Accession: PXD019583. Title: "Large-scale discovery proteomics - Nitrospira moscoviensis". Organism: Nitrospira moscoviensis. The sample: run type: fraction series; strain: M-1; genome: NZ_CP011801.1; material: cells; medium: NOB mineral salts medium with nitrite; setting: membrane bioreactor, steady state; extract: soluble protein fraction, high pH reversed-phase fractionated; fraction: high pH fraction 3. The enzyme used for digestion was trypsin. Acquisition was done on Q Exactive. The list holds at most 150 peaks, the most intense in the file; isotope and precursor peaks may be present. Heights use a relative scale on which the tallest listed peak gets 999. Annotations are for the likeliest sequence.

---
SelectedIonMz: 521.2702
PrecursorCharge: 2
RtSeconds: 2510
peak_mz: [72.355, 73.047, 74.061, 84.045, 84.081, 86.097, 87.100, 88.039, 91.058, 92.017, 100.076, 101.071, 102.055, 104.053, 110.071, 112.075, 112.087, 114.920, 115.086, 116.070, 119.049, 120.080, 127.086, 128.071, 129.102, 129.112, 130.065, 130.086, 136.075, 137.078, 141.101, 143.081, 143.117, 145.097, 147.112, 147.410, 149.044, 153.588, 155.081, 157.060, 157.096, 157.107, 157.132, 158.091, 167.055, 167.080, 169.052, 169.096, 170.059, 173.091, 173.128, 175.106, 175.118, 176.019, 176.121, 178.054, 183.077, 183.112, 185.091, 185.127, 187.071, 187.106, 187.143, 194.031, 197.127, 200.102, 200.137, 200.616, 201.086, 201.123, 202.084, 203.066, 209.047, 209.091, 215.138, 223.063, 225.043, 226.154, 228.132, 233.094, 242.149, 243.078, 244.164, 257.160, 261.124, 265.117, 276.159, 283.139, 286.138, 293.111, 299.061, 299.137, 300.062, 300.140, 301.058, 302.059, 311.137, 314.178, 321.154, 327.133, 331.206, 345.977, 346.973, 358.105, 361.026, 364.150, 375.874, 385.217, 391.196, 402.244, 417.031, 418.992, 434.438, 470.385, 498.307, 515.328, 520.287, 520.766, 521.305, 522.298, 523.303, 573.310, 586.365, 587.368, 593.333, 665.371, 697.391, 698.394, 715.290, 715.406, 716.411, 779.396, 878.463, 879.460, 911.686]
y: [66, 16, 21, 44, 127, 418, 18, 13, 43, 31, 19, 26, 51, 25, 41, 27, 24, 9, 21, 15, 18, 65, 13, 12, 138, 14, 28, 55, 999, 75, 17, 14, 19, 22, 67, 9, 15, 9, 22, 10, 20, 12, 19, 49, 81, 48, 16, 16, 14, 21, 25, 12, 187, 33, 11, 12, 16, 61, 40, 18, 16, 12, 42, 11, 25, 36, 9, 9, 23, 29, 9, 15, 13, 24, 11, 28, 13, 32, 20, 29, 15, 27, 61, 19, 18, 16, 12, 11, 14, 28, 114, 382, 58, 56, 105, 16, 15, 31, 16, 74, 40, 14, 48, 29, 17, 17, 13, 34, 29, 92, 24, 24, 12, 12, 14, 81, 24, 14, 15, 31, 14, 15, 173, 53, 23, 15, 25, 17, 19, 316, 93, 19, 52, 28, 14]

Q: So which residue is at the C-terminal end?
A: It is arginine (R).

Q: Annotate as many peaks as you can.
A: 175.12 (y1 +R), 331.21 (y3 +GV), 402.24 (y4 +A), 515.33 (y5 +L), 586.37 (y6 +A), 715.41 (y7 +E), 878.46 (y8 +Y), 327.13 (b2 +YY), 157.11 (y1-H2O), 158.09 (y1-NH3), 257.16 (y2-NH3), 314.18 (y3-NH3), 385.22 (y4-NH3), 498.31 (y5-NH3), 697.39 (y7-H2O), 299.14 (a2), 129.10 (internal GV-CO), 157.10 (internal GV), 157.13 (internal AL-CO), 173.09 (internal EA-CO), 183.08 (internal EA-H2O), 185.13 (internal AL), 201.09 (internal EA), 228.13 (internal AGV), 242.15 (internal LAG), 265.12 (internal YE-CO), 293.11 (internal YE), 364.15 (internal YEA), 84.05 (E-H2O immonium), 86.10 (L/I immonium), 102.06 (E immonium), 112.09 (R-NH3 immonium), 129.11 (R immonium), 136.08 (Y immonium), 87.10 (L/I immonium isotope), 137.08 (Y immonium isotope), 176.12 (y1 isotope), 300.14 (a2 isotope), 587.37 (y6 isotope), 698.39 (y7-H2O isotope), 716.41 (y7 isotope), 879.46 (y8 isotope)

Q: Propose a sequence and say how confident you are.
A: YYEALAGVR (high, 99%)

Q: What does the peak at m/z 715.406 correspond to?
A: Assignment for m/z 715.406: y7, i.e. the last 7 residues (EALAGVR), charge 1+.

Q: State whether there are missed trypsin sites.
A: None were missed.

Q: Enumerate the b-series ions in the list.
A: b2.